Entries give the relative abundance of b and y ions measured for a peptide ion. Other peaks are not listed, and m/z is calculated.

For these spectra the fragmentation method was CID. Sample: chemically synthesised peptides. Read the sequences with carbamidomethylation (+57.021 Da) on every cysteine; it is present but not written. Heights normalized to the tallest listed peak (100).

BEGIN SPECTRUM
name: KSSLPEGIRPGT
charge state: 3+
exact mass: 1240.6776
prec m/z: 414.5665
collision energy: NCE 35
216.134,6.0 = b2
257.155,33.0 = b5^2
272.166,8.0 = y5^2
274.140,33.0 = y3
300.677,40.0 = y6^2
321.676,67.0 = b6^2
350.187,34.0 = b7^2
365.198,1.0 = y7^2
406.729,10.0 = b8^2
416.250,15.0 = b4
430.241,59.0 = y4
484.780,95.0 = b9^2
513.303,10.0 = b5
543.325,19.0 = y5
557.299,2.0 = y11^2
561.817,10.0 = b11^2
600.346,100.0 = y6
642.346,32.0 = b6
699.367,16.0 = b7
729.389,12.0 = y7
END SPECTRUM

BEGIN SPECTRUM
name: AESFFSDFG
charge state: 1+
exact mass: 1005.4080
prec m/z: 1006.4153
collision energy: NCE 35
425.167,1.0 = y4
435.187,7.0 = b4
572.235,12.0 = y5
582.256,15.0 = b5
669.288,6.0 = b6
719.304,7.0 = y6
784.315,51.0 = b7
806.336,12.0 = y7
931.383,100.0 = b8
END SPECTRUM

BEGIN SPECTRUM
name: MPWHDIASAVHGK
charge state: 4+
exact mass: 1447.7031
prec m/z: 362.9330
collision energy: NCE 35
299.669,3.0 = y6^2
334.136,2.0 = b5^2
335.188,6.0 = y7^2
341.193,2.0 = y3
345.517,4.0 = y10^3
391.730,2.0 = y8^2
407.544,6.0 = y11^3
440.262,100.0 = y4
449.243,1.0 = y9^2
517.773,1.0 = y10^2
598.331,4.0 = y6
669.368,3.0 = y7
END SPECTRUM

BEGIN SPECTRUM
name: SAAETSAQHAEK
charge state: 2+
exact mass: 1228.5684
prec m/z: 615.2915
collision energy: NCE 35
230.114,11.1 = b3
276.155,6.9 = y2
347.193,12.5 = y3
359.156,11.1 = b4
385.693,2.8 = y7^2
436.217,11.1 = y8^2
442.199,11.1 = b9^2
460.204,9.7 = b5
484.251,30.6 = y4
500.738,26.4 = y9^2
536.257,100.0 = y10^2
542.239,5.6 = b11^2
547.236,8.3 = b6
571.775,36.1 = y11^2
683.347,30.6 = y6
746.332,6.9 = b8
770.379,65.3 = y7
871.427,83.3 = y8
883.390,18.1 = b9
954.428,16.7 = b10
1000.469,20.8 = y9
1071.506,11.1 = y10
1083.470,26.4 = b11
END SPECTRUM

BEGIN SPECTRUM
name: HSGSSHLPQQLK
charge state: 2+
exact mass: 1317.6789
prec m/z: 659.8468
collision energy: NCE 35
225.098,12.8 = b2
260.197,4.3 = y2
369.152,4.3 = b4
388.255,6.4 = y3
456.184,4.3 = b5
466.223,6.4 = b9^2
475.775,4.3 = y8^2
516.314,4.3 = y4
519.291,2.1 = y9^2
530.252,42.6 = b10^2
547.801,6.4 = y10^2
586.794,51.1 = b11^2
591.317,46.8 = y11^2
593.243,12.8 = b6
613.367,100.0 = y5
706.327,59.6 = b7
726.451,19.2 = y6
803.379,2.1 = b8
863.510,10.6 = y7
931.438,10.6 = b9
950.542,8.5 = y8
1037.574,6.4 = y9
1059.497,8.5 = b10
1094.595,34.0 = y10
1172.581,8.5 = b11
1181.627,10.6 = y11
END SPECTRUM

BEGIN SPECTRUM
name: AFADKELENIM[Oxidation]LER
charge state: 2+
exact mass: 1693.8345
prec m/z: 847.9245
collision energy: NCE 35
304.162,10.5 = y2
405.177,15.8 = b4
417.246,15.8 = y3
533.272,15.8 = b5
564.281,31.6 = y4
645.840,47.4 = y10^2
662.314,52.6 = b6
677.365,21.1 = y5
703.353,31.6 = y11^2
738.872,26.3 = y12^2
775.398,42.1 = b7
791.408,79.0 = y6
812.406,15.8 = y13^2
904.441,57.9 = b8
920.451,68.4 = y7
1018.484,5.3 = b9
1033.535,100.0 = y8
1131.568,21.1 = b10
1162.577,94.7 = y9
1278.604,10.5 = b11
1290.672,10.5 = y10
1405.699,5.3 = y11
1520.730,15.8 = b13
END SPECTRUM

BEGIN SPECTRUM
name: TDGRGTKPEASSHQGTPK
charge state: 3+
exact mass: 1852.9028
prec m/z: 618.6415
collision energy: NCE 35
244.166,33.3 = y2
407.214,5.6 = b8^2
430.204,5.6 = b4
456.730,11.1 = y9^2
471.736,11.1 = b9^2
507.254,16.7 = b10^2
521.252,5.6 = y10^2
530.293,16.7 = y5
550.770,16.7 = b11^2
569.778,88.9 = y11^2
588.274,11.1 = b6
594.286,16.7 = b12^2
662.816,33.3 = b13^2
667.352,16.7 = y6
716.369,50.0 = b7
726.845,11.1 = b14^2
754.384,11.1 = y7
755.356,22.2 = b15^2
805.880,100.0 = b16^2
841.416,27.8 = y8
912.453,16.7 = y9
942.464,11.1 = b9
END SPECTRUM

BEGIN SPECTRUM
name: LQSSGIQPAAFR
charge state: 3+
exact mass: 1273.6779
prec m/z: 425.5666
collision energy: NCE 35
175.119,7.0 = y1
281.161,52.0 = y5^2
322.187,3.0 = y2
345.190,12.0 = y6^2
393.224,5.0 = y3
401.732,2.0 = y7^2
416.214,63.0 = b4
464.262,3.0 = y4
473.235,7.0 = b5
561.314,100.0 = y5
586.320,12.0 = b6
689.373,2.0 = y6
714.378,13.0 = b7
END SPECTRUM

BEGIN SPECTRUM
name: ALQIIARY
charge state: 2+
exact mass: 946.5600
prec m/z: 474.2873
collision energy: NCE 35
182.081,42.0 = y1
185.128,12.0 = b2
261.655,1.0 = y4^2
313.187,40.0 = b3
338.182,31.0 = y2
382.227,85.0 = y6^2
383.750,79.0 = b7^2
409.219,61.0 = y3
426.271,39.0 = b4
438.769,2.0 = y7^2
522.303,58.0 = y4
539.355,41.0 = b5
610.392,22.0 = b6
635.388,62.0 = y5
763.446,24.0 = y6
766.493,100.0 = b7
END SPECTRUM

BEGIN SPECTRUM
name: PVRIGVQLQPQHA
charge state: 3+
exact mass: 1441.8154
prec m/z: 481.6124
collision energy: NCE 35
178.090,1.7 = y3^2
197.128,3.3 = b2
227.114,15.0 = y2
233.660,10.0 = b4^2
311.705,5.0 = b6^2
353.230,11.7 = b3
355.172,1.7 = y3
375.735,46.7 = b7^2
411.217,6.7 = y7^2
432.277,26.7 = b8^2
452.225,100.0 = y4
460.751,10.0 = y8^2
466.314,10.0 = b4
496.306,36.7 = b9^2
523.335,1.7 = b5
580.284,8.3 = y5
608.862,6.7 = b11^2
622.404,15.0 = b6
623.854,11.7 = y11^2
673.389,3.3 = y12^2
677.391,3.3 = b12^2
693.368,18.3 = y6
750.462,25.0 = b7
863.546,6.7 = b8
991.605,3.3 = b9
END SPECTRUM

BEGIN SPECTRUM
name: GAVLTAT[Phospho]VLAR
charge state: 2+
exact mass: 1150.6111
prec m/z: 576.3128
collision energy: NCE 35
175.119,18.0 = y1
228.134,14.0 = b3
246.156,100.0 = y2
320.165,1.0 = y5^2
341.218,11.0 = b4
355.683,1.0 = y6^2
359.240,68.0 = y3
406.207,4.0 = y7^2
442.266,20.0 = b5
458.309,9.0 = y4
462.749,20.0 = y8^2
512.284,26.0 = y9^2
513.303,15.0 = b6
547.802,86.0 = y10^2
639.323,15.0 = y5
694.317,3.0 = b7
710.360,27.0 = y6
793.386,14.0 = b8
811.407,45.0 = y7
906.470,71.0 = b9
924.491,20.0 = y8
977.507,31.0 = b10
1023.560,4.0 = y9
END SPECTRUM

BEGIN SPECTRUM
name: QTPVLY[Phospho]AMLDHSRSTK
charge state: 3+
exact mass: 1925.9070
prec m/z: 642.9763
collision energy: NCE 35
230.114,3.3 = b2
358.196,18.9 = y6^2
415.709,3.3 = y7^2
426.235,2.2 = b4
472.251,4.4 = y8^2
491.294,1.1 = y4
537.772,4.4 = y9^2
539.319,2.2 = b5
573.290,7.8 = y10^2
578.326,3.3 = y5
694.805,24.4 = y11^2
715.385,2.2 = y6
751.347,31.1 = y12^2
796.868,1.1 = b13^2
800.881,5.6 = y13^2
840.384,11.1 = b14^2
849.408,100.0 = y14^2
890.908,2.2 = b15^2
899.932,2.2 = y15^2
END SPECTRUM